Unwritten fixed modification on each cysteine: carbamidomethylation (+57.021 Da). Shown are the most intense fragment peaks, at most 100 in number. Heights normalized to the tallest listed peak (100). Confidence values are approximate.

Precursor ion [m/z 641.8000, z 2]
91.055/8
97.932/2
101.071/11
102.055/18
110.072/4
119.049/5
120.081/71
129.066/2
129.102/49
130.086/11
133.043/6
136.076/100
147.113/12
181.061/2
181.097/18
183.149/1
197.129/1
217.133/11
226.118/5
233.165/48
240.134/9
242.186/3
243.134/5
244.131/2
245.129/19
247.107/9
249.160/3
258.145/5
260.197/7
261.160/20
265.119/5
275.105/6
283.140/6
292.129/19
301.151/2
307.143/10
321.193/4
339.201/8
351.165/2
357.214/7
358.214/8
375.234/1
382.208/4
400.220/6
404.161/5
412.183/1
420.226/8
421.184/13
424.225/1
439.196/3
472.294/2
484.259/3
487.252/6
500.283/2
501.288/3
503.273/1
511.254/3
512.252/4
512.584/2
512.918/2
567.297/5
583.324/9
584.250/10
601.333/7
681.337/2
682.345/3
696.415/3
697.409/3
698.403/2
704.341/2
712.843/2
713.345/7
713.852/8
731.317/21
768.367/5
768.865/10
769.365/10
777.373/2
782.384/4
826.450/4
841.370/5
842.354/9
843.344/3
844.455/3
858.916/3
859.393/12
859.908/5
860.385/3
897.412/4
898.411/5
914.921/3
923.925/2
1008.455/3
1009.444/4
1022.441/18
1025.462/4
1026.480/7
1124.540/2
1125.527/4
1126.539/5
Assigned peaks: 147.113 = y1 +K, 307.143 = y2 +C, 421.184 = y3 +N, 584.250 = y4 +Y, 731.317 = y5 +F, 1022.441 = y7 +YQ, 261.160 = b2 +FL, 424.225 = b3 +Y, 129.102 = y1-H2O, 130.086 = y1-NH3, 404.161 = y3-NH3, 842.354 = y6-NH3, 681.337 = b5-H2O, 233.165 = a2, 292.129 = internal-YQ, 439.196 = internal-YQF, 101.071 = Imm-Q, 120.081 = Imm-F, 133.043 = Imm-C(cam), 136.076 = Imm-Y
Candidate sequences:
  FLYQFYNCK, 0.99
Modified residues: only the fixed ones
Mass error: +0.2 ppm
Intensity explained: 53%
Bond coverage: 7 of 8
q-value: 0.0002
Protein match: Aspartate aminotransferase (NEMVEDRAFT_v1g246662, A7SPW2)
Organism: Nematostella vectensis
Order not fixed by the main ion series: F1-L2

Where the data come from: The sample was taken from Nematostella vectensis. Proteins were digested with trypsin. The peptide ions were fragmented by HCD; the mass spectrometer was Q Exactive.